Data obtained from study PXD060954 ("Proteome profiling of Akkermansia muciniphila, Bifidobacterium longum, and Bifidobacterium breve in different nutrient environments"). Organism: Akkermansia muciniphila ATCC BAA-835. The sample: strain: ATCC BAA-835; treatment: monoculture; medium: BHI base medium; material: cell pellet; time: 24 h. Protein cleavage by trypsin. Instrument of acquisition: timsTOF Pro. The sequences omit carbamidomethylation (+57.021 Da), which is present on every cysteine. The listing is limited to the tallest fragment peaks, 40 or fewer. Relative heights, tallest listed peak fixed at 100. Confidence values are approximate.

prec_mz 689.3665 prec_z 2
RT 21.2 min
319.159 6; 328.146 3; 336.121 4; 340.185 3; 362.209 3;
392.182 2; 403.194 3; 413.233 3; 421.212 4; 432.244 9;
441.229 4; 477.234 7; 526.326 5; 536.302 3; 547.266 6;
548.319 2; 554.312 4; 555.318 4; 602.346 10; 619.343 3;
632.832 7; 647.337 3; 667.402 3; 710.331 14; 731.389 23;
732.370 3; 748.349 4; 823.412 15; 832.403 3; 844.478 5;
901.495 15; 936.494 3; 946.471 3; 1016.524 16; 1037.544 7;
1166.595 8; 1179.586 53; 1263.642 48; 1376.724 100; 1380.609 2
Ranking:
1) VVYDGLEGLIDGK (0.95)
Mods: none; Chemical formula: C62H100N14O21; Intensity explained: 36%; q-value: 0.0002; Measured neutral mass: 1376.718 Da; Specificity: one end was not made by the enzyme; Order taken from the database: G8-L9, D11-K13
Peak annotations: y3 at 319.159, b3 at 362.209, y4 at 432.244, b4 at 477.234, y6 at 602.346, a6 at 619.343, b6 at 647.337, y7 at 731.389, y8 at 844.478, y9 at 901.495, y10 at 1016.524, y11 at 1179.586